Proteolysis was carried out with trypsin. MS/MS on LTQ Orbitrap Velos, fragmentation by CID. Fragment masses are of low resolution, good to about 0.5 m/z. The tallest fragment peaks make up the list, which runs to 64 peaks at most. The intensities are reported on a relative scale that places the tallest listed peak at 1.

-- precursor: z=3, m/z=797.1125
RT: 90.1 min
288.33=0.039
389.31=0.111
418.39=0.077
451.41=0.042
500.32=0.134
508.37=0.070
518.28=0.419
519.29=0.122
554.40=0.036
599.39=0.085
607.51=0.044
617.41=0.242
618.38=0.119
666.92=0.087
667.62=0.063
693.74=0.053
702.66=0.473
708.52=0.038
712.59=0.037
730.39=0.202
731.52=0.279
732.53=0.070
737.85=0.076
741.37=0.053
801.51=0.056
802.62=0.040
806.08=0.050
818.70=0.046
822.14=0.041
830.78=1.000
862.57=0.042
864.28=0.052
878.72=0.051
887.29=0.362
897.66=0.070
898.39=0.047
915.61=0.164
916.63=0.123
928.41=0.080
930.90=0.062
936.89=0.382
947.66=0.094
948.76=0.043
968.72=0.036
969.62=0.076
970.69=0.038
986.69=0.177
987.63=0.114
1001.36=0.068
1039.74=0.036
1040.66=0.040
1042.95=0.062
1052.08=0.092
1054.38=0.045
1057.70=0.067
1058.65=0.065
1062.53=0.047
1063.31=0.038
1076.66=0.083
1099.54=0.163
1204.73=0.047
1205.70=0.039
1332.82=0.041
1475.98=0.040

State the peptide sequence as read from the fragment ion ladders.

From precursor m/z 797.1125 and charge 3+, the neutral mass comes to 2388.316 Da.

y series from the C-terminal end, starting value H2O + H+ (19.018):
y2 288.33: +269.31 = a gap that fits L/I + R (order open)
y3 389.31: +100.98 = T
y4 518.28: +128.97 = E
y5 617.41: +99.13 = V
y6 730.39: +112.98 = L/I
y7 801.51: +71.12 = A
y8 915.61: +114.10 = N
y10 1057.70: +142.09 = a mass that would fit A + A
From the final y ion to the whole peptide (MH+): 1331.62 = a gap, not read here

For the b series, read from the N-terminus and start from a proton (1.007):
b1 418.39: +417.38 = L/I with the terminal +304.21
b? 731.52: +313.13 = a gap, not read here
b? 818.70: +87.18 = S
b? 947.66: +128.96 = E
b? 1076.66: +129.00 = E
b? 1204.73: +128.07 = Q
b? 1332.82: +128.09 = Q

These singly charged ions give only part of the sequence: (itraq8)-L[313.13]SEEQQ[142.09]NALVET[269.31]. Each L may be isoleucine.

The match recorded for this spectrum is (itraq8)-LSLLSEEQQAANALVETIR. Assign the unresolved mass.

313.13: SLL, 313.200 by calculation
142.09: AA, 142.074 by calculation
269.31: IR, 269.185 by calculation
Total: 2388.317 Da calculated, 2388.316 Da from the precursor.

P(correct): 0.99
Identified fragments: 288.33 y2; 389.31 y3; 518.28 y4; 617.41 y5; 730.39 y6; 801.51 y7; 915.61 y8; 1057.70 y10; 418.39 b1; 731.52 b4; 818.70 b5; 947.66 b6; 1076.66 b7; 1204.73 b8; 1332.82 b9; 666.92 b9^2; 702.66 b10^2; 737.85 b11^2; 830.78 b13^2; 887.29 b14^2; 936.89 b15^2; 500.32 y4-H2O; 599.39 y5-H2O; 969.62 y9-NH3; 1040.66 y10-NH3; 986.69 y9 or y18^2; 1099.54 b18-H2O^2 or b18-NH3^2; 519.29 y4 M+1; 732.53 b4 M+1; 916.63 y8 M+1; 948.76 b6 M+1; 970.69 y9-NH3 M+1; 1205.70 b8 M+1